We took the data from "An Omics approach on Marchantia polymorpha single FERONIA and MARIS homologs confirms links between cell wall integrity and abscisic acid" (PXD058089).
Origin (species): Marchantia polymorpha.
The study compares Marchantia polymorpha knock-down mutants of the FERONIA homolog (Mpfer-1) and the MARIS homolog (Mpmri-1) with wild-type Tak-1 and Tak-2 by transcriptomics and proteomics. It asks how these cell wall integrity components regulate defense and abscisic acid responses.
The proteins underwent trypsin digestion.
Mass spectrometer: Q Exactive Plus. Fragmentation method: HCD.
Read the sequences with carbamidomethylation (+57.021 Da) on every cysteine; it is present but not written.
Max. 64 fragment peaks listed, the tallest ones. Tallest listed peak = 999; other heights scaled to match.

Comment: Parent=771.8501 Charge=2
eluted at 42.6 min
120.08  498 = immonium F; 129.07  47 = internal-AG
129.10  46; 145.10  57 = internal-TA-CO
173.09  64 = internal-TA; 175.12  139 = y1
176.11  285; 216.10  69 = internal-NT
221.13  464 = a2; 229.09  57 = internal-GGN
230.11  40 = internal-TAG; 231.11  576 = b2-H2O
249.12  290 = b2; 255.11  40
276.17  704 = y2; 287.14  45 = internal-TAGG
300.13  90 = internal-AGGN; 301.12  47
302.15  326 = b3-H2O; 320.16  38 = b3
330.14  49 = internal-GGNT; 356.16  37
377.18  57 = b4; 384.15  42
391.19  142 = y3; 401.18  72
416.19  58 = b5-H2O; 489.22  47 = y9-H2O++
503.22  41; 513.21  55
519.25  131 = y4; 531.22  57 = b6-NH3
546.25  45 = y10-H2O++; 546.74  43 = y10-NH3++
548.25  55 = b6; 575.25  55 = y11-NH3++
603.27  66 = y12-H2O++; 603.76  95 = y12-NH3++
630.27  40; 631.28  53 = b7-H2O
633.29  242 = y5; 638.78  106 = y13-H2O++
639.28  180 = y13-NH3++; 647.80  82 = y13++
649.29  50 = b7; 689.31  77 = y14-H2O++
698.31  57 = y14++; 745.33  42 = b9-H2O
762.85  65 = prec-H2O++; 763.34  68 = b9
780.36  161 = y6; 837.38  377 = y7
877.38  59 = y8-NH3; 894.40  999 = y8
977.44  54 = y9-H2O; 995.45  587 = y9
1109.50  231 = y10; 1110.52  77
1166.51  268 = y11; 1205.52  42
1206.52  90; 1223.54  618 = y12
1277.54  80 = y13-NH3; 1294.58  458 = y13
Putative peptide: FTAGGNTGGFNQDTR, probability 0.99
Molecular formula: C64H95N21O24
Explained intensity: 91%
Backbone bonds with an ion: 14 of 14
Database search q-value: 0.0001
Source protein: Methyltransferase (AXG93_3791s1070, A0A176WNM5)
Protein positions: 445-459
Species: Marchantia polymorpha
Order not fixed by the main ion series: none